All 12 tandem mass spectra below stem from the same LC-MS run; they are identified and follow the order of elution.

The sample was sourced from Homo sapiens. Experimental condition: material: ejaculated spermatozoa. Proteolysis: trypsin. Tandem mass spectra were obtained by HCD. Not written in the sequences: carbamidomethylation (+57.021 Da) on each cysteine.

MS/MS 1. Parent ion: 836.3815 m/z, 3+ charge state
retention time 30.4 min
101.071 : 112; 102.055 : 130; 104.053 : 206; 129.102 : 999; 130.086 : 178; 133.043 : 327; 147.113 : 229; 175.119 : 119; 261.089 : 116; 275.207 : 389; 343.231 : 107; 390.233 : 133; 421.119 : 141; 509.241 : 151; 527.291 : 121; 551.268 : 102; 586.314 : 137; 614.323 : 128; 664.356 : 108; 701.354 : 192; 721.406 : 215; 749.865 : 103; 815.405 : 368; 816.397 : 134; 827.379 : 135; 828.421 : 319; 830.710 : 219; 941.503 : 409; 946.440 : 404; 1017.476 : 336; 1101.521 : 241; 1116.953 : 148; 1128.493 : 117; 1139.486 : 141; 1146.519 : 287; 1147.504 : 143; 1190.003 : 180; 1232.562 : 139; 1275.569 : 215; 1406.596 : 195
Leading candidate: KTLQDNQLCMEEAMNSSHDKK, 99%
Calculated monoisotopic mass: 2506.1250 Da; Explained intensity: 89%; Bond coverage: 18 of 20; Source protein: Polyamine-modulated factor 1-binding protein 1 (PMFBP1, Q8TBY8)
Peak identities: 147.113 (y1); 275.207 (y2); 390.233 (y3); 527.291 (y4); 614.323 (y5); 701.354 (y6); 815.405 (y7); 946.440 (y8); 1017.476 (y9); 509.241 (y9 2+); 1146.519 (y10); 1275.569 (y11); 1406.596 (y12); 1139.486 (y19 2+); 1190.003 (y20 2+); 343.231 (b3); 586.314 (b5); 828.421 (b7); 941.503 (b8); 1101.521 (b9); 551.268 (b9 2+); 1232.562 (b10); 1116.953 (b19 2+); 129.102 (y1-H2O); 130.086 (y1-NH3); 1128.493 (y10-H2O); 830.710 (precursor-NH3 3+); 261.089 (internal-ME); 421.119 (internal-CME); 101.071 (immonium Q); 102.055 (immonium E); 104.053 (immonium M); 133.043 (immonium C(cam))

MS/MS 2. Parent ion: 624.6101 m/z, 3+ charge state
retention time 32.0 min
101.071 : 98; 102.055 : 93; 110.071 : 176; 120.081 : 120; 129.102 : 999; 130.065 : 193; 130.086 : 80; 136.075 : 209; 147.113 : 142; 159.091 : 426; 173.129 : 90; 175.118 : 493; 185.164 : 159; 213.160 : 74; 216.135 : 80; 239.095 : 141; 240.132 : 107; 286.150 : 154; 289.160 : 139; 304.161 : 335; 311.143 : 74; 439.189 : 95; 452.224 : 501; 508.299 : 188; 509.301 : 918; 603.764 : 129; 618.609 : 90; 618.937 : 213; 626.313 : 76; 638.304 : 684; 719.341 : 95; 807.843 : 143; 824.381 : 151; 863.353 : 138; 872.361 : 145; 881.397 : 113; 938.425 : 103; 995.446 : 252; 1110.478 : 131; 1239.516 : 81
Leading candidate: KQ(+0.98)CSKEDGGGWWYNR, 99%
Calculated monoisotopic mass: 1870.8057 Da; Explained intensity: 52%; Bond coverage: 12 of 14; Source protein: Fibrinogen beta chain (FGB, P02675)
Peak identities: 175.118 (y1); 289.160 (y2); 452.224 (y3); 638.304 (y4); 824.381 (y5); 881.397 (y6); 938.425 (y7); 995.446 (y8); 1110.478 (y9); 1239.516 (y10); 807.843 (y13 2+); 872.361 (y14 2+); 439.189 (b7 2+); 311.143 (y4-NH3 2+); 863.353 (y14-H2O 2+); 240.132 (b2-H2O); 618.609 (precursor-H2O 3+); 618.937 (precursor-NH3 3+); 216.135 (internal-SK); 102.055 (immonium E); 136.075 (immonium Y); 159.091 (immonium W)

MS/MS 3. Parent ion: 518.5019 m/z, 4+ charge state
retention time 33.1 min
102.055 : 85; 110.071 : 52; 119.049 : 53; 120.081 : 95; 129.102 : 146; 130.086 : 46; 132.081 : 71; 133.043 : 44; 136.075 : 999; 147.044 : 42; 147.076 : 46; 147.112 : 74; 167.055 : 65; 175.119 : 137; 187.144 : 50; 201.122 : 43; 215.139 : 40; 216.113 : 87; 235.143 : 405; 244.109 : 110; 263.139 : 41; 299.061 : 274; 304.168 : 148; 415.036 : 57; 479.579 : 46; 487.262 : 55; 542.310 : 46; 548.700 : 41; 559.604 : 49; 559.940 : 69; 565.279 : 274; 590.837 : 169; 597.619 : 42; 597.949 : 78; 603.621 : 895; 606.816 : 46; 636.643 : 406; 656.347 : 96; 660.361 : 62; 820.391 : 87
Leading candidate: YVDQERENISTEFRER, 90%
Calculated monoisotopic mass: 2069.9766 Da; Explained intensity: 65%; Bond coverage: 6 of 15; Source protein: Coiled-coil domain-containing protein 39 (CCDC39, Q9UFE4)
Peak identities: 175.119 (y1); 304.168 (y4 2+); 479.579 (y11 3+); 565.279 (y13 3+); 603.621 (y14 3+); 636.643 (y15 3+); 263.139 (b2); 820.391 (y6-NH3); 235.143 (a2); 201.122 (internal-IS); 102.055 (immonium E); 120.081 (immonium F); 136.075 (immonium Y)

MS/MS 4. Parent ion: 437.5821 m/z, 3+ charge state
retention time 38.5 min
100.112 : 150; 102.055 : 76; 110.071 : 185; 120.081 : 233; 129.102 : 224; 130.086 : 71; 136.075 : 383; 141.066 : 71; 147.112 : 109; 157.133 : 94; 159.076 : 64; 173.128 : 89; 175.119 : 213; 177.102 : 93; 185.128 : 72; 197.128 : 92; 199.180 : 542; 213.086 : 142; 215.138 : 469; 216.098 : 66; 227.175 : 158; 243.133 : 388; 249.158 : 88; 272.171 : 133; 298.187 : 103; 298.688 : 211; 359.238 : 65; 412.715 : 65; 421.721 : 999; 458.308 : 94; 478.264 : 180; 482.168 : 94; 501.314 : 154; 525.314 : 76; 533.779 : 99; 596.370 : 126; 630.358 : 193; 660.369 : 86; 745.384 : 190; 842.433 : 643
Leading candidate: ILELPDETKPR, 99%
Calculated monoisotopic mass: 1309.7242 Da; Explained intensity: 61%; Bond coverage: 8 of 10; Source protein: Sterile alpha motif domain-containing protein 15 (SAMD15, Q9P1V8)
Peak identities: 175.119 (y1); 272.171 (y2); 501.314 (y4); 630.358 (y5); 745.384 (y6); 842.433 (y7); 421.721 (y7 2+); 478.264 (y8 2+); 227.175 (b2); 412.715 (y7-H2O 2+); 533.779 (y9-H2O 2+); 199.180 (a2); 213.086 (internal-PD); 215.138 (internal-LE-CO); 243.133 (internal-LE); 102.055 (immonium E)

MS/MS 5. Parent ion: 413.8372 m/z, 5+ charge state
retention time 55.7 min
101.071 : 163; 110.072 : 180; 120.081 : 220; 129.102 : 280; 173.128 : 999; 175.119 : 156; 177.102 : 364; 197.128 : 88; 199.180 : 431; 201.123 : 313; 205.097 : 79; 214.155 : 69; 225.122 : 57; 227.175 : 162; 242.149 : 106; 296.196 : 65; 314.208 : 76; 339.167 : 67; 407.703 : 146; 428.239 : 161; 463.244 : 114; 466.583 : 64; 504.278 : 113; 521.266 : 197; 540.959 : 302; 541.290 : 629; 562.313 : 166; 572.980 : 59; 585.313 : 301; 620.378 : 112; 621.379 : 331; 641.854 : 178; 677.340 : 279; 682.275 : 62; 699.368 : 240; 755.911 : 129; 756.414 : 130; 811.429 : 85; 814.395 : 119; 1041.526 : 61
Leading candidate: LLSLQLDIKNLHDVCKR, 99%
Calculated monoisotopic mass: 2064.1514 Da; Explained intensity: 66%; Bond coverage: 12 of 16; Source protein: Polyamine-modulated factor 1-binding protein 1 (PMFBP1, Q8TBY8)
Peak identities: 175.119 (y1); 463.244 (y3); 562.313 (y4); 677.340 (y5); 814.395 (y6); 407.703 (y6 2+); 1041.526 (y8); 521.266 (y8 2+); 585.313 (y9 2+); 641.854 (y10 2+); 428.239 (y10 3+); 699.368 (y11 2+); 466.583 (y11 3+); 755.911 (y12 2+); 504.278 (y12 3+); 227.175 (b2); 314.208 (b3); 811.429 (y13-NH3 2+); 296.196 (b3-H2O); 199.180 (a2); 173.128 (internal-LS-CO); 201.123 (internal-LS); 214.155 (internal-LQ-CO); 242.149 (internal-LQ); 101.071 (immonium Q); 110.072 (immonium H); 756.414 (y12 2+ M+1)

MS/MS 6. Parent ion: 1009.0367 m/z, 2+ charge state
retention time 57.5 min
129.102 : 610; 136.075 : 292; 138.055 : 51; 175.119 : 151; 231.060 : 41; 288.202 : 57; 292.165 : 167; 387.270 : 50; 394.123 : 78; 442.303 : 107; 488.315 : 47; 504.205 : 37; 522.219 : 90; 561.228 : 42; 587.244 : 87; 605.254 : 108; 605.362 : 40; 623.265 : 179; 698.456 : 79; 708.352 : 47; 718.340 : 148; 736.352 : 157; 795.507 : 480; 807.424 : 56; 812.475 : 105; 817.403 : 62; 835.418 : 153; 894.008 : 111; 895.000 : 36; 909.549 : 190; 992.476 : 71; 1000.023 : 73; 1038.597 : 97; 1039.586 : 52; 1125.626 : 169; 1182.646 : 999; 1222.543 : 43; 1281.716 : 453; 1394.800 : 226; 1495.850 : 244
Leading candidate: DDYKTLVGSENPPLTVIR, 99%
Calculated monoisotopic mass: 2016.0528 Da; Explained intensity: 84%; Bond coverage: 15 of 17; Source protein: Ras GTPase-activating-like protein IQGAP2 (IQGAP2, Q13576)
Peak identities: 175.119 (y1); 288.202 (y2); 387.270 (y3); 488.315 (y4); 698.456 (y6); 795.507 (y7); 909.549 (y8); 1038.597 (y9); 1125.626 (y10); 1182.646 (y11); 1281.716 (y12); 1394.800 (y13); 1495.850 (y14); 812.475 (y15 2+); 894.008 (y16 2+); 231.060 (b2); 394.123 (b3); 522.219 (b4); 623.265 (b5); 736.352 (b6); 835.418 (b7); 504.205 (b4-H2O); 605.254 (b5-H2O); 718.340 (b6-H2O); 817.403 (b7-H2O); 708.352 (a6); 807.424 (a7); 1000.023 (precursor-H2O 2+); 292.165 (internal-YK); 442.303 (internal-KTLV); 136.075 (immonium Y)

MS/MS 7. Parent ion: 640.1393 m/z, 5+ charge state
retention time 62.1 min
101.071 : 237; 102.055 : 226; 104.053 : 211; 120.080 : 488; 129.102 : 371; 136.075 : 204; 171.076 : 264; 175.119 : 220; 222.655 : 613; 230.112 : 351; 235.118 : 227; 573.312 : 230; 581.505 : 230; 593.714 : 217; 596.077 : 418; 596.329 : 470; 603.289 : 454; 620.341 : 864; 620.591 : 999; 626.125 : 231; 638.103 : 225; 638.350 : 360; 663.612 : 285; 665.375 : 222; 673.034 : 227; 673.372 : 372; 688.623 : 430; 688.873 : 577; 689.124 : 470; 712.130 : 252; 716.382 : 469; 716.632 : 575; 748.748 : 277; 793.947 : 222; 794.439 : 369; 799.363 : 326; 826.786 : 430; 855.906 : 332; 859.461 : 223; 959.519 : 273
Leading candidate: ESTQTTAPHNIVSLMEKEKELALSDLRR, 90%
Calculated monoisotopic mass: 3195.6558 Da; Explained intensity: 30%; Bond coverage: 10 of 27; Source protein: Centrosomal protein of 135 kDa (CEP135, Q66GS9)
Peak identities: 175.119 (y1); 222.655 (y3 2+); 665.375 (y11 2+); 793.947 (y13 2+); 859.461 (y14 2+); 573.312 (y14 3+); 959.519 (y16 2+); 673.034 (y17 3+); 748.748 (y19 3+); 794.439 (y20 3+); 826.786 (y21 3+); 102.055 (a1); 101.071 (immonium Q); 104.053 (immonium M); 673.372 (y17 3+ M+1)

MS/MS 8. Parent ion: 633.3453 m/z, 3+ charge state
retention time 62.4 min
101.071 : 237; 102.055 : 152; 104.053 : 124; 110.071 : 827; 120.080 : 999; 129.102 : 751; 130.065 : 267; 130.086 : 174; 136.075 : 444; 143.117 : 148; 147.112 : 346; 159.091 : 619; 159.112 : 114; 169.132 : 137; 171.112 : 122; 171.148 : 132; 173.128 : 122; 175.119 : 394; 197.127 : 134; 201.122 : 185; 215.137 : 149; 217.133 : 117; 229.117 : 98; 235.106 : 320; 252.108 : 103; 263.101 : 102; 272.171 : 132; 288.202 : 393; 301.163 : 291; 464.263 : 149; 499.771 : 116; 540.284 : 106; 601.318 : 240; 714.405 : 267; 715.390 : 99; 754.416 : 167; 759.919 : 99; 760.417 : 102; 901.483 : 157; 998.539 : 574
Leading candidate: HNVLHLWPFTIHDLR, 99%
Calculated monoisotopic mass: 1897.0111 Da; Explained intensity: 58%; Bond coverage: 10 of 14; Source protein: [F-actin]-monooxygenase MICAL1 (MICAL1, Q8TDZ2)
Peak identities: 175.119 (y1); 288.202 (y2); 540.284 (y4); 754.416 (y6); 901.483 (y7); 998.539 (y8); 499.771 (y8 2+); 252.108 (b2); 464.263 (b4); 601.318 (b5); 301.163 (b5 2+); 714.405 (b6); 197.127 (internal-TI-H2O); 201.122 (internal-DL-CO); 215.137 (internal-TI); 229.117 (internal-DL); 110.071 (immonium H); 120.080 (immonium F); 159.091 (immonium W)

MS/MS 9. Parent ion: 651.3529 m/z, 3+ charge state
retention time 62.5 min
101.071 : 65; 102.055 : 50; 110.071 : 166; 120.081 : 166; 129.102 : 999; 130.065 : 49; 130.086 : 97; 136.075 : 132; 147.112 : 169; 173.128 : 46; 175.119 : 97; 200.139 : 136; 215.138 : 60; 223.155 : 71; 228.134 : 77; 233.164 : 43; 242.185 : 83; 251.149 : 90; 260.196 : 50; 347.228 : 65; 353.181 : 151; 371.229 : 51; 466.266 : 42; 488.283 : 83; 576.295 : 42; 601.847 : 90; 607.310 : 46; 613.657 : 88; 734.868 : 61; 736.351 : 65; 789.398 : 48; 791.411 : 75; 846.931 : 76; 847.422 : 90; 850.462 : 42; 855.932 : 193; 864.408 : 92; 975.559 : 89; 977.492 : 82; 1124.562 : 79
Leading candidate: IKELTDKFIQEMESLK, 99%
Calculated monoisotopic mass: 1951.0336 Da; Explained intensity: 66%; Bond coverage: 12 of 15; Source protein: Cilia- and flagella-associated protein 57 (CFAP57, Q96MR6)
Peak identities: 147.112 (y1); 260.196 (y2); 347.228 (y3); 607.310 (y5); 736.351 (y6); 864.408 (y7); 977.492 (y8); 1124.562 (y9); 734.868 (y12 2+); 791.411 (y13 2+); 855.932 (y14 2+); 613.657 (y15 3+); 242.185 (b2); 371.229 (b3); 488.283 (b8 2+); 846.931 (b14 2+); 129.102 (y1-H2O); 130.086 (y1-NH3); 847.422 (y14-NH3 2+); 101.071 (immonium Q); 102.055 (immonium E); 120.081 (immonium F)

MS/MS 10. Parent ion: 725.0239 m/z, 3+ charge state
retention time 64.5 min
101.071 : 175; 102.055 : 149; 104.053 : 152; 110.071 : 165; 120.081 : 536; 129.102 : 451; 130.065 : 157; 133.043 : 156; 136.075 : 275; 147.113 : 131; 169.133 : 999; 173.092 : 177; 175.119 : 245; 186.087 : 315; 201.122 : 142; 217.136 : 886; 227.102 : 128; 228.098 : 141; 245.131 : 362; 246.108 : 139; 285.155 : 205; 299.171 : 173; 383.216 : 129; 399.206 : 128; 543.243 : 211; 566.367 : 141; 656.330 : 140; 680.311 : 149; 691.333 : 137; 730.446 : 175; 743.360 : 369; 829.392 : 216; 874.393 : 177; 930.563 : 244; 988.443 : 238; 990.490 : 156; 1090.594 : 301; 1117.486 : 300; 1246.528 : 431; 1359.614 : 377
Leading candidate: LMTAVGQILEENMSLCHAR, 99%
Calculated monoisotopic mass: 2172.0490 Da; Explained intensity: 60%; Bond coverage: 12 of 18; Source protein: Spermatogenesis-associated protein 31C2 (SPATA31C2, B4DYI2)
Peak identities: 175.119 (y1); 383.216 (y3); 543.243 (y4); 656.330 (y5); 743.360 (y6); 874.393 (y7); 988.443 (y8); 1117.486 (y9); 1246.528 (y10); 1359.614 (y11); 680.311 (y11 2+); 829.392 (y14 2+); 245.131 (b2); 399.206 (b4-H2O); 217.136 (a2); 173.092 (internal-TA); 186.087 (internal-GQ); 201.122 (internal-SL); 285.155 (internal-VGQ); 299.171 (internal-GQI); 101.071 (immonium Q); 102.055 (immonium E); 104.053 (immonium M); 110.071 (immonium H); 133.043 (immonium C(cam))

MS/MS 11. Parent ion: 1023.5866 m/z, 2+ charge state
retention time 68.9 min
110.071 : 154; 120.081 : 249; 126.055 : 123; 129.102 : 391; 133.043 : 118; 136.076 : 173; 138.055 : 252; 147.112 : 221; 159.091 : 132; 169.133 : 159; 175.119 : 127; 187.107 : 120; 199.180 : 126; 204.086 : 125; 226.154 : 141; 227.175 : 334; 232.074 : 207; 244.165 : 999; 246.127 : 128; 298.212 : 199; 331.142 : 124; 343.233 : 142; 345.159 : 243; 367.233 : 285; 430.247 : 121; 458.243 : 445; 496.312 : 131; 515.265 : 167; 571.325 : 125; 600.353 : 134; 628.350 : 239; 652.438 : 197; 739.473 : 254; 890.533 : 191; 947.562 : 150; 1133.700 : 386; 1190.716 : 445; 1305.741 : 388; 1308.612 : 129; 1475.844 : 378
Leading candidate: LLACIGIDGPPTVSPVLVPK, 99%
Calculated monoisotopic mass: 2045.1595 Da; Explained intensity: 71%; Bond coverage: 13 of 19; Source protein: EF-hand calcium-binding domain-containing protein 6 (EFCAB6, Q5THR3)
Peak identities: 147.112 (y1); 244.165 (y2); 343.233 (y3); 652.438 (y6); 739.473 (y7); 1133.700 (y11); 1190.716 (y12); 1305.741 (y13); 1475.844 (y15); 227.175 (b2); 298.212 (b3); 458.243 (b4); 571.325 (b5); 628.350 (b6); 129.102 (y1-H2O); 226.154 (y2-H2O); 199.180 (a2); 430.247 (a4); 600.353 (a6); 187.107 (internal-VS); 232.074 (internal-AC); 331.142 (internal-CIG); 345.159 (internal-LAC); 133.043 (immonium C(cam))

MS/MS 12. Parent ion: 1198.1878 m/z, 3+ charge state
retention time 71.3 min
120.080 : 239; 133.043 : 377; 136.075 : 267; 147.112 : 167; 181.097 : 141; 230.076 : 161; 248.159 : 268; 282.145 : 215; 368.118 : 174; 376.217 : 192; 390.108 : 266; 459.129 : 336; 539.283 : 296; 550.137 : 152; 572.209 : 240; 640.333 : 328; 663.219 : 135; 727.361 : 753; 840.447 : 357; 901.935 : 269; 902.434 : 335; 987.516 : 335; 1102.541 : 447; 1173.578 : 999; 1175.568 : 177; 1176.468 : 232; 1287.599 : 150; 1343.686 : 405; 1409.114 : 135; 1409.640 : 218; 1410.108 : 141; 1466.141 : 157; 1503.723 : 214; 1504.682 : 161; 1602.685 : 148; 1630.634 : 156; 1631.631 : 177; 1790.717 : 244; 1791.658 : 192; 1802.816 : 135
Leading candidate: DNCCILDERFGSYCPTTCGIADFLSTYQTK, 99%
Calculated monoisotopic mass: 3591.5415 Da; Explained intensity: 75%; Bond coverage: 20 of 29; Source protein: Fibrinogen gamma chain (FGG, P02679)
Peak identities: 147.112 (y1); 248.159 (y2); 376.217 (y3); 539.283 (y4); 640.333 (y5); 727.361 (y6); 840.447 (y7); 987.516 (y8); 1102.541 (y9); 1173.578 (y10); 1343.686 (y12); 1503.723 (y13); 901.935 (y16 2+); 1409.114 (y24 2+); 230.076 (b2); 390.108 (b3); 550.137 (b4); 663.219 (b5); 1176.468 (b9); 1630.634 (b13); 1790.717 (b14); 120.080 (immonium F); 133.043 (immonium C(cam)); 136.075 (immonium Y); 902.434 (y16 2+ M+1); 1631.631 (b13 M+1)